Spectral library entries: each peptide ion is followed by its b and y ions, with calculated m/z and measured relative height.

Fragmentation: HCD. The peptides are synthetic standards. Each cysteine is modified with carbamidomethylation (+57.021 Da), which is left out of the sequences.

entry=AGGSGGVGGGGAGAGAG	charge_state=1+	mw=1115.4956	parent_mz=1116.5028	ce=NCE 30
#m/z (Th)	abundance	ion
332.156	24.0	y5
486.231	25.0	b7
517.237	18.0	y8
574.258	26.0	y9
600.274	19.0	b9
631.279	100.0	y10
657.295	30.0	b10
714.317	21.0	b11
785.354	57.0	b12
842.375	33.0	b13
913.412	49.0	b14
970.434	21.0	b15

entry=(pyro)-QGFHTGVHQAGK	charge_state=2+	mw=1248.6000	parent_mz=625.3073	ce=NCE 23
#m/z (Th)	abundance	ion
147.113	17.0	y1
204.134	58.0	y2
275.171	67.0	y3
403.230	48.0	y4
453.188	86.0	b4
467.746	58.0	y9²⁺
488.225	33.0	b9²⁺
523.744	51.0	b10²⁺
540.289	66.0	y5
541.281	25.0	y10²⁺
552.255	54.0	b11²⁺
554.236	76.0	b5
611.257	16.0	b6
639.357	14.0	y6
696.379	100.0	y7
710.326	55.0	b7
797.426	87.0	y8
847.385	52.0	b8
975.443	46.0	b9
1046.480	36.0	b10
1103.502	15.0	b11

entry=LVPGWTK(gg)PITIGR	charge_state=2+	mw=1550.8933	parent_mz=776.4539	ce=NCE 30
#m/z (Th)	abundance	ion
175.119	1.0	y1
213.160	3.0	b2
232.140	3.0	y2
345.224	1.0	y3
446.272	3.0	y4
449.777	1.0	y7²⁺
500.301	2.0	y8²⁺
593.341	5.0	y9²⁺
621.851	3.0	y10²⁺
656.409	27.0	y6
670.378	100.0	y11²⁺
719.912	2.0	y12²⁺
898.547	8.0	y7
999.595	13.0	y8
1185.674	2.0	y9
1242.695	4.0	y10
1339.748	9.0	y11

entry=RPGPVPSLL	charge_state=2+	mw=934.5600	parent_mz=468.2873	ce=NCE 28
#m/z (Th)	abundance	ion
132.102	46.0	y1
245.186	21.0	y2
254.161	12.0	b2
302.682	7.0	b6²⁺
346.198	8.0	b7²⁺
402.740	8.0	b8²⁺
429.271	33.0	y4
507.304	83.0	b5
691.389	100.0	b7
804.473	82.0	b8

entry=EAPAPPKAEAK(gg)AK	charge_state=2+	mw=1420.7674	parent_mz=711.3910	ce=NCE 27
#m/z (Th)	abundance	ion
147.113	4.0	y1
201.087	4.0	b2
218.150	4.0	y2
298.140	9.0	b3
369.177	11.0	b4
460.288	1.0	y3
466.230	2.0	b5
478.780	4.0	y8²⁺
527.306	100.0	y9²⁺
531.325	5.0	y4
562.825	4.0	y10²⁺
611.351	92.0	y11²⁺
638.338	2.0	b12²⁺
646.870	17.0	y12²⁺
660.367	1.0	y5
731.405	4.0	y6
859.500	2.0	y7
891.457	2.0	b9
956.552	13.0	y8
1053.605	53.0	y9
1124.642	6.0	y10
1204.632	2.0	b11
1221.695	6.0	y11
1275.669	3.0	b12

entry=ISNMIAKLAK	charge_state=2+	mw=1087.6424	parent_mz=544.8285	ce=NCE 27
#m/z (Th)	abundance	ion
147.113	34.0	y1
201.123	32.0	b2
218.150	15.0	y2
315.166	24.0	b3
331.234	8.0	y3
436.257	3.0	b8²⁺
444.770	47.0	y8²⁺
446.207	18.0	b4
459.329	3.0	y4
488.286	100.0	y9²⁺
530.366	41.0	y5
559.291	8.0	b5
643.450	47.0	y6
758.423	3.0	b7
774.491	23.0	y7
871.507	13.0	b8
888.534	41.0	y8
942.544	11.0	b9
975.566	35.0	y9

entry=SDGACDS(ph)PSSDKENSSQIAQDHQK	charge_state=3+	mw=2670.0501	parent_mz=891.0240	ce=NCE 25
#m/z (Th)	abundance	ion
147.113	6.0	y1
203.066	3.0	b2
260.088	13.0	b3
275.171	8.0	y2
331.125	17.0	b4
412.230	12.0	y3
420.222	3.0	y7²⁺
491.155	11.0	b5
527.257	9.0	y4
527.767	7.0	y9²⁺
571.283	8.0	y10²⁺
606.182	25.0	b6
628.305	11.0	y11²⁺
655.316	14.0	y5
692.826	4.0	y12²⁺
726.353	51.0	y6
756.874	16.0	y13²⁺
765.756	9.0	b14²⁺
773.181	9.0	b7
809.272	5.0	b15²⁺
814.387	6.0	y14²⁺
839.437	28.0	y7
901.419	8.0	y16²⁺
916.817	17.0	b17²⁺
949.946	100.0	y17²⁺
967.496	12.0	y8
973.359	18.0	b18²⁺
1008.878	8.0	b19²⁺
1033.445	38.0	y18²⁺
1054.528	13.0	y9
1090.958	31.0	y19²⁺
1130.421	5.0	b21²⁺
1141.560	6.0	y10
1159.325	6.0	b11
1170.974	17.0	y20²⁺
1198.950	11.0	b22²⁺
1235.003	7.0	y22²⁺
1262.980	5.0	b23²⁺

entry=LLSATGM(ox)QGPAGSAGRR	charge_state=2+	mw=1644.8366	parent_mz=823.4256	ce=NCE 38
#m/z (Th)	abundance	ion
175.119	100.0	y1
227.175	74.7	b2
314.207	42.3	b3
386.215	16.9	y8²⁺
414.725	8.5	y9²⁺
459.279	5.6	y4
478.755	25.3	y10²⁺
486.292	7.0	b5
543.314	4.2	b6
603.332	5.6	y6
631.307	5.6	y13²⁺
710.341	5.6	y15²⁺
771.422	19.7	y8
828.443	31.0	y9
956.502	15.5	y10

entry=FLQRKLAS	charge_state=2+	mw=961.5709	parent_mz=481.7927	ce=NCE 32
#m/z (Th)	abundance	ion
106.050	8.0	y1
177.087	22.0	y2
261.160	20.0	b2
351.716	10.0	y6²⁺
393.753	72.0	b6²⁺
408.259	42.0	y7²⁺
429.271	43.0	b7²⁺
574.367	13.0	y5
673.414	48.0	b5
702.426	100.0	y6
786.498	16.0	b6
815.510	27.0	y7